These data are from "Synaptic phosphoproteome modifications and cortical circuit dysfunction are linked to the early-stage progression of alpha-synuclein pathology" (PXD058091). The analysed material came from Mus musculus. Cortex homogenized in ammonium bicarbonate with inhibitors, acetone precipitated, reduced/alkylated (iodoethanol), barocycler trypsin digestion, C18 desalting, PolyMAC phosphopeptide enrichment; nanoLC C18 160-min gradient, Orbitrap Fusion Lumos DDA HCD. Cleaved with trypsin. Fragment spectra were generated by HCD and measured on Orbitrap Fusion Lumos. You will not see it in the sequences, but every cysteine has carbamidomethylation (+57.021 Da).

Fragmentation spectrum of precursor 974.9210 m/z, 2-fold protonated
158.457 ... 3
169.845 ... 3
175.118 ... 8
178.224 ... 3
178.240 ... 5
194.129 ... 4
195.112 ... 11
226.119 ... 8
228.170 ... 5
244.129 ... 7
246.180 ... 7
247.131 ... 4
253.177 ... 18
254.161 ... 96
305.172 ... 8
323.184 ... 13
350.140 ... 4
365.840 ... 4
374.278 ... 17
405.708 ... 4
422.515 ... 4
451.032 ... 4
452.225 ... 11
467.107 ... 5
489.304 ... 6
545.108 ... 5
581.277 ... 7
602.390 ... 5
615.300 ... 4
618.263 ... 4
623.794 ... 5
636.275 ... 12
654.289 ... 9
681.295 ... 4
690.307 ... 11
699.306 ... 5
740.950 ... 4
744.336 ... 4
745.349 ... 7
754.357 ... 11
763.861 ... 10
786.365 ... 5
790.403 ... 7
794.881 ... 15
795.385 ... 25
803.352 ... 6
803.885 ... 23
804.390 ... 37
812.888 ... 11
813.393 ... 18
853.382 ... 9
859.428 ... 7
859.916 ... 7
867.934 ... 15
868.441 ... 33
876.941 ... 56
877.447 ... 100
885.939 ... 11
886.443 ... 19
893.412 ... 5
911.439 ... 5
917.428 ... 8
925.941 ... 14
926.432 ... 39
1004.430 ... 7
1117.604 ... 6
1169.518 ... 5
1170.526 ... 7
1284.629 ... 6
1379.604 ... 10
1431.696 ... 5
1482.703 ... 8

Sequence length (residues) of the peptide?
Residue count: 15.

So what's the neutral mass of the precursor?
The value is 1947.827 Da, the product of (m/z − 1.00728) and 2.

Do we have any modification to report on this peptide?
Yes. On the peptide: phosphorylation on S3 and phosphorylation on S5.

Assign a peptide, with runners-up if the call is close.
1. RPS[+79.9663]ES[+79.9663]DKEEELDKVK - 99%

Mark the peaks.
246.180 -> y2 +VK; 374.278 -> y3 +K; 489.304 -> y4 +D; 602.390 -> y5 +L; 1117.604 -> y9; 254.161 -> b2 +RP; 228.170 -> y2-H2O; 323.184 -> b3-H3PO4; 452.225 -> b4-H3PO4; 803.352 -> b13-H3PO4++; 925.941 -> prec-H3PO4++